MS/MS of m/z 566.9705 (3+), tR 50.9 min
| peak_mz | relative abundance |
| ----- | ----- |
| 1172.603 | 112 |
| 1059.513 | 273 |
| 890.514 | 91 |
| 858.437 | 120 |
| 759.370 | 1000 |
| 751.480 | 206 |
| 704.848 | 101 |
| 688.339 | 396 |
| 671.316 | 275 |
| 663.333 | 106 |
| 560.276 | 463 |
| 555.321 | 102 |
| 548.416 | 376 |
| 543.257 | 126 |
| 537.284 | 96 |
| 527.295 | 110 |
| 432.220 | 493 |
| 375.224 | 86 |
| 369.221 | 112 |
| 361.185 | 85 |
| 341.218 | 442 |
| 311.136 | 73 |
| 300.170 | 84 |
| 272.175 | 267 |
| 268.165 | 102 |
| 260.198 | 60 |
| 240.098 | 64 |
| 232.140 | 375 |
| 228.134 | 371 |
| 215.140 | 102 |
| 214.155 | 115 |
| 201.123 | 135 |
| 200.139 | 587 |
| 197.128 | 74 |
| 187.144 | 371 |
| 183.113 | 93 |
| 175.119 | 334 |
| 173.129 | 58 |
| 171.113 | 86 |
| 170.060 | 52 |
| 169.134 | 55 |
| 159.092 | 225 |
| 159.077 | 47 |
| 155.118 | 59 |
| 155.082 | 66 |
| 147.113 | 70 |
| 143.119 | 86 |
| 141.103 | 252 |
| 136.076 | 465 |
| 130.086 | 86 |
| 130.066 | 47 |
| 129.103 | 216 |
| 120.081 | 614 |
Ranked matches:
#1 NLLWINSVAQQAEGR (secure)
Modified residues: none
Theoretical neutral mass: 1697.8849 Da
Mass error: +2.8 ppm
Bonds covered: 12 of 14
From protein: Serine/threonine-protein kinase SMG1 (SMG1, Q96Q15)
Organism: Homo sapiens
Residues the ladder does not order: N1-L2, N6-S7
Ions assigned: 143.119 (internal VA-CO), 159.092 (Imm-W), 171.113 (internal VA), 175.119 (y1), 200.139 (a2), 228.134 (b2), 232.140 (y2), 272.175 (internal LW-CO), 300.170 (internal LW), 341.218 (b3), 361.185 (y3), 432.220 (y4), 527.295 (b4), 543.257 (y5-NH3), 560.276 (y5), 671.316 (y6-NH3), 688.339 (y6), 759.370 (y7), 858.437 (y8), 1059.513 (y10), 1172.603 (y11)

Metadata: Organism of origin: Homo sapiens. Conditions of this sample: strain: HEK293T; material: cells; treatment: paclitaxel (mitotic arrest); time: mitosis; medium: DMEM with 10% fetal bovine serum; extract: anti-FLAG immunoprecipitation, in-gel digest. Protease for the digest: trypsin. Which instrument and fragmentation? Q Exactive HF and HCD.